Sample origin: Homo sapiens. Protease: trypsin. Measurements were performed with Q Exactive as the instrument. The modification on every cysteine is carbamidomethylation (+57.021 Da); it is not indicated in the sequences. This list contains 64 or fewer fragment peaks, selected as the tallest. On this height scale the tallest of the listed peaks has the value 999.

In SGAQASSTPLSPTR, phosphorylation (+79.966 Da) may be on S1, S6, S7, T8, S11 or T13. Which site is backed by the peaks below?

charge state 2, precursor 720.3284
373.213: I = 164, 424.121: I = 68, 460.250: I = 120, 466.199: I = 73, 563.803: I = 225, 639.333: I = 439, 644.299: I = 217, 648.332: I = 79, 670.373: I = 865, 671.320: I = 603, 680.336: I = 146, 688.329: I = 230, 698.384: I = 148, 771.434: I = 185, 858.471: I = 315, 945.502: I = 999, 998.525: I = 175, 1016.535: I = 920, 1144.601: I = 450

Evidence: y(9) at 945.502, y(10) at 1016.535 and y(11) at 1144.601. Fits S1. Does not fit S6. Modification at S1 explains y(9) at 945.502, y(10) at 1016.535 and y(11) at 1144.601; modification at S7 does not. The signal assigned to y(9) at 945.502, y(10) at 1016.535 and y(11) at 1144.601 is compatible with S1 and not with T8. The modification is on S1: S[Phospho]GAQASSTPLSPTR.

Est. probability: 99%
Peak identities:
373.213  y(3)
424.121  b(4)
460.250  y(4)
563.803  y(11)-18(2+)
771.434  y(7)
858.471  y(8)
945.502  y(9)
998.525  y(10)-18
1016.535  y(10)
1144.601  y(11)